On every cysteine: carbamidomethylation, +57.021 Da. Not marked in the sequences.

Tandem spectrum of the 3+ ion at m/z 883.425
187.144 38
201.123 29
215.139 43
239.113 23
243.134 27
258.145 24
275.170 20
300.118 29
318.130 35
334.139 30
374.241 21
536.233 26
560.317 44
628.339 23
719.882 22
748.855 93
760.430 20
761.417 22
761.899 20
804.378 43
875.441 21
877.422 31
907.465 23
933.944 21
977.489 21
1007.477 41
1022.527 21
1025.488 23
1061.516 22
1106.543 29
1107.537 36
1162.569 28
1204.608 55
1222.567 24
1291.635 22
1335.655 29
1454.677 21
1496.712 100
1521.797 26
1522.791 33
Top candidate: TTDFAVFLEQPGCSQGNHVWVQK
Match confidence: 90%
Matched intensity: 47%
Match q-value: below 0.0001
Protein: Cysteine and histidine-rich domain-containing protein (A0A7M6UVB2)
Residues: 192-214
Protein's organism: Nasonia vitripennis
Neutral mass: 2647.253 Da
Order not shown by the fragments: T1-D3, F4-A5, L8-Q10, P11-V19, Q22-K23
Fragment matches: 215.14 (LE-CO internal) | 243.13 (LE internal) | 258.15 (y2-NH3) | 275.17 (y2) | 300.12 (b3-H2O) | 318.13 (b3) | 334.14 (DFA internal) | 374.24 (y3) | 536.23 (b5) | 560.32 (y4) | 748.86 (y13²⁺) | 804.38 (y14-NH3²⁺) | 933.94 (y16²⁺) | 1007.48 (y17²⁺) | 1496.71 (y13)

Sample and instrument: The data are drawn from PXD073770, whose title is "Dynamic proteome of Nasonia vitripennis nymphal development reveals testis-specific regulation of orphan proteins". The biological source of the sample is Nasonia vitripennis. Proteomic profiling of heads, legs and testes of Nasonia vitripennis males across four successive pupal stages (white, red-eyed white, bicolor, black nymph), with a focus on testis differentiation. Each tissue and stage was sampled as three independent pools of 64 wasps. Cleavage enzyme: trypsin. Instrument for these spectra: Q Exactive HF.